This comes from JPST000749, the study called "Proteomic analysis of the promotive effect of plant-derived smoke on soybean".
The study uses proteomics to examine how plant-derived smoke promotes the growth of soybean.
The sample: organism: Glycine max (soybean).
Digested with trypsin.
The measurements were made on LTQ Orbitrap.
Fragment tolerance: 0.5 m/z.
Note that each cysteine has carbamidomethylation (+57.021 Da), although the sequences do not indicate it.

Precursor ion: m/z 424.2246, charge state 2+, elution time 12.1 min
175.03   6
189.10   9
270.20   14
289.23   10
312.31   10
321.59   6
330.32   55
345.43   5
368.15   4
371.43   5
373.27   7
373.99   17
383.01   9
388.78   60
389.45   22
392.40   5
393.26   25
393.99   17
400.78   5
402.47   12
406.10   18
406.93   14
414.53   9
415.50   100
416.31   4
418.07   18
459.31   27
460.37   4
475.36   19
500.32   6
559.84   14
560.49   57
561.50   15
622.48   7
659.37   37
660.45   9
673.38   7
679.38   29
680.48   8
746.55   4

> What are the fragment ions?
ion	m/z
y1 +R	175.03
y2 +H	312.31
y3 +F	459.31
y4 +T	560.49
y5 +V	659.37
y5 2+	330.32
y6 +S	746.55
y6 2+	373.99
b2 +TS	189.10
b6	673.38
b3-H2O	270.20
b4-H2O	371.43
precursor-H2O 2+	415.50
y3 13C	460.37
y4 13C	561.50
y5 13C	660.45

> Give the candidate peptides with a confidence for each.
TSVTFHR - secure, 99%

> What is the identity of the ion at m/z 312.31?
Peak at m/z 312.31, assigned y2: the last 2 residues (HR), charge 1+.

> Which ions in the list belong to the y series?
y1, y2, y3, y4, y5 and y6.

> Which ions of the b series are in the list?
b2 and b6.

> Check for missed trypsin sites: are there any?
Missed sites: 0.